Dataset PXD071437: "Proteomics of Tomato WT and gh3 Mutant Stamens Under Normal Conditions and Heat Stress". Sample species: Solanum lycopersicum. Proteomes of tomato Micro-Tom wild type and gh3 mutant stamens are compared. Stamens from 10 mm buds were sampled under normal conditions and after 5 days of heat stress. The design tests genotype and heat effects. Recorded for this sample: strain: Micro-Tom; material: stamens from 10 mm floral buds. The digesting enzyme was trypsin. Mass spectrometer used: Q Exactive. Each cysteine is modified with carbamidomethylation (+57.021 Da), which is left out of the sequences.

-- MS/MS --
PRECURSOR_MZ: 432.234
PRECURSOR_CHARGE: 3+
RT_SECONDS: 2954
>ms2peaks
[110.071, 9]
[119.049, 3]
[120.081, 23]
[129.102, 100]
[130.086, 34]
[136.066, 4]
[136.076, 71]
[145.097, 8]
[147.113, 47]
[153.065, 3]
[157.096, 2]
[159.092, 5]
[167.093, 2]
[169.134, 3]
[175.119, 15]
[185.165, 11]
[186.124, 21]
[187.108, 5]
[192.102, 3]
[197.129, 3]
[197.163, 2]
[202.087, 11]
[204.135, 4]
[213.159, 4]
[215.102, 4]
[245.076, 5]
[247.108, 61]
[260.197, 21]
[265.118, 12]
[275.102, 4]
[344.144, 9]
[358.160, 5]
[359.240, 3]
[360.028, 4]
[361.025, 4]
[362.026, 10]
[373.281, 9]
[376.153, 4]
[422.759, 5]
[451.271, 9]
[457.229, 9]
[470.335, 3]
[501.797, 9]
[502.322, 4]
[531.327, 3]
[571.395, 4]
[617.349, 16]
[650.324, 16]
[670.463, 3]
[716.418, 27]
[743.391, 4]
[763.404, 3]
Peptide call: EYTGKVDELIK
How sure: 0.99
Mods: none; Elemental formula: C58H95N13O20; Explained intensity: 64%; Cleavages seen: 9 of 10; Precursor neutral mass: 1293.680 Da; Order not shown by the fragments: E1-Y2
Fragment ions: 129.102 = y1-H2O, 130.086 = y1-NH3, 136.076 = imm Y, 147.113 = y1, 186.124 = int. GK, 187.108 = int. VD-CO, 215.102 = int. VD, 245.076 = int. DE, 260.197 = y2, 265.118 = a2, 275.102 = b2-H2O, 344.144 = int. VDE, 358.160 = int. DEL, 373.281 = y3, 376.153 = b3-H2O, 422.759 = y7(2+), 451.271 = y8(2+), 457.229 = int. VDEL, 501.797 = y9(2+), 502.322 = y4, 617.349 = y5, 716.418 = y6